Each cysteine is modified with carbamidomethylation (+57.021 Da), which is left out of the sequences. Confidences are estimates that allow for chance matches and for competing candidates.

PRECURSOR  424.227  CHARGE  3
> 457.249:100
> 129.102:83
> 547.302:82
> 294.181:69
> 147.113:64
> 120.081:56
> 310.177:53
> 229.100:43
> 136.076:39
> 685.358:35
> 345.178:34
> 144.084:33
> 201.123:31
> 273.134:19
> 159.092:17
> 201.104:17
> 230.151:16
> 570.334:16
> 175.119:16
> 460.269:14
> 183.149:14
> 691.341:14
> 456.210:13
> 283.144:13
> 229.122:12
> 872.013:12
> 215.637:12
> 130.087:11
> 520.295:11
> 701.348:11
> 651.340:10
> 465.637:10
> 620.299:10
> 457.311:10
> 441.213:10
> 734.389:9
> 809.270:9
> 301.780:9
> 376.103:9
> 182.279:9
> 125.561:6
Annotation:
147.113	y1 +K
310.177	y2 +Y
457.249	y3 +F
570.334	y4 +L
685.358	y5 +D
230.151	b2 +TK
345.178	b3 +D
701.348	b6 +IQD
129.102	y1-H2O
130.087	y1-NH3
120.081	immonium F
136.076	immonium Y
Likeliest peptide: TKDIQDLFYK
Confidence: secure
Molecular formula: C59H91N13O18
Intensity explained: 49%

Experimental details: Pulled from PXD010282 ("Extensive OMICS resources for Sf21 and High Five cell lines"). The study's record names Spodoptera frugiperda and Trichoplusia ni. Sample details: strain: High Five; material: cells; extract: tryptic peptides, high pH reversed-phase prefractionated; method: MaxQuant Andromeda peak list, HCD FTMS. Enzyme: trypsin. Where isotope peaks gave a fragment's charge, it was converted to its singly charged m/z.